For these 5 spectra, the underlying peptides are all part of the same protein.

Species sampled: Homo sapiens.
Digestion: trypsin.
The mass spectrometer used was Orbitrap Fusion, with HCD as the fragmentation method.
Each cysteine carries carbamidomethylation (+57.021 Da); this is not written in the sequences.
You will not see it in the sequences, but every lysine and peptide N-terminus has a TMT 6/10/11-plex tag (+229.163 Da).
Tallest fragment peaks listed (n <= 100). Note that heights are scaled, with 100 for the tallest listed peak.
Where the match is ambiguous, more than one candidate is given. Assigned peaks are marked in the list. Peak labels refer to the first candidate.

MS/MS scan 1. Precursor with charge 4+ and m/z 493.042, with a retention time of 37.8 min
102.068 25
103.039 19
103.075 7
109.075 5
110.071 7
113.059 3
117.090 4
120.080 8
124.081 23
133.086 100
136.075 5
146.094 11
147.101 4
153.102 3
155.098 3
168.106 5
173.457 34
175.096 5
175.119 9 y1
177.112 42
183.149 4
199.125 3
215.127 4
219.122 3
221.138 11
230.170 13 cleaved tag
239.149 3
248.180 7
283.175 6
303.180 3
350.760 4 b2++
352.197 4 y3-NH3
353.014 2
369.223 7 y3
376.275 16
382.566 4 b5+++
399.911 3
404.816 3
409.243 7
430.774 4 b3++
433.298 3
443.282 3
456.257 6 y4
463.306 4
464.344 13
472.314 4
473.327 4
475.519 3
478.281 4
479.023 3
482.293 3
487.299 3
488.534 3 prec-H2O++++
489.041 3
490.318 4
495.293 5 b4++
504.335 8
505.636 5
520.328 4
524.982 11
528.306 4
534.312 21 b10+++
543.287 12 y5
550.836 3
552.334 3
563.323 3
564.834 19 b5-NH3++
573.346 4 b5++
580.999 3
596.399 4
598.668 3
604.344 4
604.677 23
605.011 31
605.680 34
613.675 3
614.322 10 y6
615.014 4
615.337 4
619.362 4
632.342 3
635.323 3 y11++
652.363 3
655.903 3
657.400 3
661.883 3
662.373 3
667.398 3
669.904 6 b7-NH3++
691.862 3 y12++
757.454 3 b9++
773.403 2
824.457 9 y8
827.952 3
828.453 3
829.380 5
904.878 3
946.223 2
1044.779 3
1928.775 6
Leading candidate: KLCERPLASSPPR (0.99)

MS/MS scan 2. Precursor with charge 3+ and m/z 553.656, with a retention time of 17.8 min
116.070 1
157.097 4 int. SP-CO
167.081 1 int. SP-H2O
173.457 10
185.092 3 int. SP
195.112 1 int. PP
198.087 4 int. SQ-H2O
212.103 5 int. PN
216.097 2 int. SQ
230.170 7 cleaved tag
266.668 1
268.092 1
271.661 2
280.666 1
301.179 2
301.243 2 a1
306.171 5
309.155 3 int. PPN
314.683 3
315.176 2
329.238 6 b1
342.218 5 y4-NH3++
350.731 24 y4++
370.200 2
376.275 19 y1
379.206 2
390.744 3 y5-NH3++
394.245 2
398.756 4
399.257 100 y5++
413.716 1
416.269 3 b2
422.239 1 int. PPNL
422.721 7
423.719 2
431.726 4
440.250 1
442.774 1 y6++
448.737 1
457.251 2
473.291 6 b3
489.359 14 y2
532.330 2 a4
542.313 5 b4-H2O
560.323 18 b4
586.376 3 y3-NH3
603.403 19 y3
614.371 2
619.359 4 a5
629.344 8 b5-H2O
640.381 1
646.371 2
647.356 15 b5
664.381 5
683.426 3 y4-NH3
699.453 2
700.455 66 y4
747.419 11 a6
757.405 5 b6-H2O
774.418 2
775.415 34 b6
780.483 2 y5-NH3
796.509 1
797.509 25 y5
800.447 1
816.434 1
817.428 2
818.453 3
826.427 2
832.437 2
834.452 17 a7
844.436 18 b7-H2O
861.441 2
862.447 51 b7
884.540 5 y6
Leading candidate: VSGSSQSPPNLK (0.99)

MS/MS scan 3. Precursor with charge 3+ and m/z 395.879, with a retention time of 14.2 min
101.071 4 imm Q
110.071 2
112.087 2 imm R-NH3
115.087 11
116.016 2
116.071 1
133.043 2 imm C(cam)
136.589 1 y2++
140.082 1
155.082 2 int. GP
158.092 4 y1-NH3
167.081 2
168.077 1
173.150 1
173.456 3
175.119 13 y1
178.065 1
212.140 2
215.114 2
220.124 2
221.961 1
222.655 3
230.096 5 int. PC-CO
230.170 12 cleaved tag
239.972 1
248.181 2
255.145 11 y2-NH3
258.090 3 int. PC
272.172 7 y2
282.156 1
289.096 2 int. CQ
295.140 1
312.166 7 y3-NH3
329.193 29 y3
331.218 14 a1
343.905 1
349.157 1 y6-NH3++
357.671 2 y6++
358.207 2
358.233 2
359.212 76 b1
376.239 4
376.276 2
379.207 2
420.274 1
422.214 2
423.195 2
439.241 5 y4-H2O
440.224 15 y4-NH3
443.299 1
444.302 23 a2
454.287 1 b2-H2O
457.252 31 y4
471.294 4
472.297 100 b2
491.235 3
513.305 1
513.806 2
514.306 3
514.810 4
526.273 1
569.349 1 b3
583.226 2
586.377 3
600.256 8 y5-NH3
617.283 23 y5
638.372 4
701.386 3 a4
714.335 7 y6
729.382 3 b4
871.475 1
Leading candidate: EIPCQGPR (0.99)

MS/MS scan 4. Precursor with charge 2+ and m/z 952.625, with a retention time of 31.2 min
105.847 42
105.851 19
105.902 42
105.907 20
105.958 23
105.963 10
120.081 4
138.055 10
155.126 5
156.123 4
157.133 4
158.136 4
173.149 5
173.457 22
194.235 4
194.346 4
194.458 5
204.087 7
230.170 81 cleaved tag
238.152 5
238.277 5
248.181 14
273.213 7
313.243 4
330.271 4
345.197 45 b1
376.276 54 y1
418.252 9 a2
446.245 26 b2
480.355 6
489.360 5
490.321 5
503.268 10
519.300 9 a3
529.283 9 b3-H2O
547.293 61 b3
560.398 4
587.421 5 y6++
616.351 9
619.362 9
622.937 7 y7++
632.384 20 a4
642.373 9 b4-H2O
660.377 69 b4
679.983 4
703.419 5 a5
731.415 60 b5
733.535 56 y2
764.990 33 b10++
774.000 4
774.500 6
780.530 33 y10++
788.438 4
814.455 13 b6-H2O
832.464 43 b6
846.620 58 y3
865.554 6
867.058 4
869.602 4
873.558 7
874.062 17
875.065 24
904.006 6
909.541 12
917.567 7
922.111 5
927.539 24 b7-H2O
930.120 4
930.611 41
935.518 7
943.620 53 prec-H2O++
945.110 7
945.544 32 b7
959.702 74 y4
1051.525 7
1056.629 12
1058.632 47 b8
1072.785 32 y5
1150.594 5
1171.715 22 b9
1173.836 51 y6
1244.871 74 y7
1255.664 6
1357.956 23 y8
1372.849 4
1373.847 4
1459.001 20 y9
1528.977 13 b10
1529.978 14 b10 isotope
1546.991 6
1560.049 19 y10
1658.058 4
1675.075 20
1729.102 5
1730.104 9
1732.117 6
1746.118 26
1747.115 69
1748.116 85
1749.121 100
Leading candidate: DTTIATILLKK (0.99)

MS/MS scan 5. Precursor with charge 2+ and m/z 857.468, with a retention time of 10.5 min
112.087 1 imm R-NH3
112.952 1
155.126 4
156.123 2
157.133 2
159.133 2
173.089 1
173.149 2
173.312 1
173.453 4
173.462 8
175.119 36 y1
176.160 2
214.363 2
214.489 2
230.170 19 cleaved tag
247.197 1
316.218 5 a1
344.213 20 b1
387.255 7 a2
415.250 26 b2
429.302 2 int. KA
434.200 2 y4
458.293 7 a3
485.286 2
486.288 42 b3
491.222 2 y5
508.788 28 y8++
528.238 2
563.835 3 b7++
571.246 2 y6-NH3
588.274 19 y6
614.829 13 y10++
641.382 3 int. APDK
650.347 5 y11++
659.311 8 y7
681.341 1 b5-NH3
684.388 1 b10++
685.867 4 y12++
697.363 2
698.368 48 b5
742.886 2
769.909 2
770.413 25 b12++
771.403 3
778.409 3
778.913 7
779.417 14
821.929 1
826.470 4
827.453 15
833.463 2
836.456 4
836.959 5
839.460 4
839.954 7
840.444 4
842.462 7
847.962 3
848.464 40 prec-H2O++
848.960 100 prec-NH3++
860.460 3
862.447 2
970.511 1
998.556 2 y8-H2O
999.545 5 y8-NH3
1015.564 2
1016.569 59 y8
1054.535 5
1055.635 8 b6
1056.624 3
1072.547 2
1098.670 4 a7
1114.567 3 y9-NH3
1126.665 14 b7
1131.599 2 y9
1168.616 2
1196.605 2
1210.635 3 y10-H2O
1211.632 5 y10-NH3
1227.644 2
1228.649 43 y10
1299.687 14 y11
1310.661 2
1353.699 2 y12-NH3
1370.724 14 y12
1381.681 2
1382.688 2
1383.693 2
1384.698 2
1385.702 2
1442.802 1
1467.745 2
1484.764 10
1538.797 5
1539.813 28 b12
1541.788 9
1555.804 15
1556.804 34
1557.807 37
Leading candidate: NAAPDKAPGSGDR (0.99)

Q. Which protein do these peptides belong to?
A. A-kinase anchor protein 3 (AKAP3, O75969).

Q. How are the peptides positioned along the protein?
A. EIPCQGPR (105-112), NAAPDKAPGSGDR (189-201), VSGSSQSPPNLK (202-213), DTTIATILLKK (310-320), KLCERPLASSPPR (627-639).

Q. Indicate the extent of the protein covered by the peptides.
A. 57 of its 853 residues (7%).